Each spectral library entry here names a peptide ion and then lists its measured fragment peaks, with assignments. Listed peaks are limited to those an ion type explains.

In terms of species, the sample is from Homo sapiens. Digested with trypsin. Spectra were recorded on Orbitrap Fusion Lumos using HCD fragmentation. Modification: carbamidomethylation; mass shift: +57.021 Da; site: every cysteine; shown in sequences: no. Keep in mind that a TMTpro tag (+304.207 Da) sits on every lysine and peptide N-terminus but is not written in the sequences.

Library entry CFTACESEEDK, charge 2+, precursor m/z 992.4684
- mz:305.214 ab:41 <intact tag>
- mz:451.320 ab:100 <y1>
- mz:465.245 ab:50 <b1>
- mz:566.347 ab:32 <y2>
- mz:612.313 ab:38 <b2>
- mz:713.362 ab:45 <b3>
- mz:784.398 ab:40 <b4>
- mz:911.464 ab:40 <y5>
- mz:1073.471 ab:43 <b6>
- mz:1200.536 ab:34 <y7>
- mz:1271.571 ab:37 <y8>
- mz:1289.546 ab:34 <b8>
- mz:1533.614 ab:36 <b10>
Posterior probability: 0.90